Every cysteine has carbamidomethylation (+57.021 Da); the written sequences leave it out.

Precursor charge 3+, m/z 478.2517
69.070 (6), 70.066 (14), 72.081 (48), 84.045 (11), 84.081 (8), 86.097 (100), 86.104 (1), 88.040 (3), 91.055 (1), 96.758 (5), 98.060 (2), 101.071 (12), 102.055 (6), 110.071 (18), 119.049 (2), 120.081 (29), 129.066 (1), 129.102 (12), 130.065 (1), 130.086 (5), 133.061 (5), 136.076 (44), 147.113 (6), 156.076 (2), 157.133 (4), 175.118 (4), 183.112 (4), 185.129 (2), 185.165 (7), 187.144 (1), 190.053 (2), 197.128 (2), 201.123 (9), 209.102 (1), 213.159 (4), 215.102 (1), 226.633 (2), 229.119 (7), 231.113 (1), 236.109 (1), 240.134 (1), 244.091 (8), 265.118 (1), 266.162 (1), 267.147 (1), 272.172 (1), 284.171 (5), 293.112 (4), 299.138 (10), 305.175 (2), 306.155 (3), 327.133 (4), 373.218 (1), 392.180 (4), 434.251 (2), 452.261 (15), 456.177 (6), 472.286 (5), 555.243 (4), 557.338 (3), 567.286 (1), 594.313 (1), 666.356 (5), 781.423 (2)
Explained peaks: 70.066 (imm P), 72.081 (imm V), 84.045 (imm E-H2O), 84.081 (imm K-NH3), 86.097 (imm L/I), 88.040 (imm D), 102.055 (imm E), 110.071 (imm H), 129.102 (y1-H2O), 130.086 (y1-NH3), 136.076 (imm Y), 147.113 (y1), 185.165 (int(VI-CO)), 201.123 (int(EV-CO)), 209.102 (int(AH)), 213.159 (int(VI)), 215.102 (int(VD)), 226.633 (y4^2), 229.119 (int(EV)), 265.118 (int(YE-CO)), 266.162 (y2-H2O), 267.147 (y2-NH3), 284.171 (y2), 293.112 (int(YE)), 299.138 (a2), 306.155 (int(PAH)), 327.133 (b2), 392.180 (int(YEV)), 434.251 (y4-H2O), 452.261 (y4), 456.177 (b3), 555.243 (b4), 567.286 (y5), 666.356 (y6)
Possible peptides:
1) YYEVIVVDPAHK (99%)
Chemical formula: C68H101N15O19; Calculated mass: 1431.7398 Da; Mass error: -4.6 ppm; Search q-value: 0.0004

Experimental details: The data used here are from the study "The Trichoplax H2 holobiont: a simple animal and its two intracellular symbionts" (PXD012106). The origin of the sample is Trichoplax sp. H2. Cleaved with trypsin. MS/MS on Q Exactive, fragmentation by HCD.